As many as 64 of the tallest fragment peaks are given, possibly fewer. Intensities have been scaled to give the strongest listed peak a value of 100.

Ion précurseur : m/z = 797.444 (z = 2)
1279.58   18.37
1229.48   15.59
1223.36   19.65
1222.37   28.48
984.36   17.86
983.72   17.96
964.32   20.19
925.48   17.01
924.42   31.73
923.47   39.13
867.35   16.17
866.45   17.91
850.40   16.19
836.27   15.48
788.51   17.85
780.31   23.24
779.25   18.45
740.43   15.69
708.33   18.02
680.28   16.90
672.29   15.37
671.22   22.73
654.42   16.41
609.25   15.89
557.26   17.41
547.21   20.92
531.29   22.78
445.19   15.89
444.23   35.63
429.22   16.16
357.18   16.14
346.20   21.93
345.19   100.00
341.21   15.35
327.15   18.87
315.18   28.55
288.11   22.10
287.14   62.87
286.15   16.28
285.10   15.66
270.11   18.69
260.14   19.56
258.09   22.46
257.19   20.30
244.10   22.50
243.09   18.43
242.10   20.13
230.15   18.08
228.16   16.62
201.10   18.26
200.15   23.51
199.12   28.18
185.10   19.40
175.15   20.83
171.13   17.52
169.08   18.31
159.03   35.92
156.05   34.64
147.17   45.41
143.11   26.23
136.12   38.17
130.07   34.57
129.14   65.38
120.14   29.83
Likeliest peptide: (+57.02)-AWNNQGPVIIVPTK
Certainty: fair
Neutral mass: 1592.873 Da
Peak annotations:
- y3, 345.19
- b1, 129.14
- a2, 287.14
- y1, 147.17
- y9, 923.47
- W immonium, 159.03
- y4, 444.23
- b2, 315.18
- b5, 671.22
- y3-H2O, 327.15
- y12, 1279.58
- y2-H2O, 230.15
- y8, 866.45
- p-H2O^2+, 788.51
- y5, 557.26
- b3, 429.22

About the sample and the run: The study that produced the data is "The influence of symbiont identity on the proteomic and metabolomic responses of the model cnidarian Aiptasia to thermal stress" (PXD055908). Sample organism: Exaiptasia diaphana. The sample: material: host tissue fraction (symbionts removed). The peptides come from proteins digested with trypsin. Instrument: Orbitrap Fusion Lumos; fragmentation: HCD. Fragment masses are of low resolution, good to about 0.5 m/z.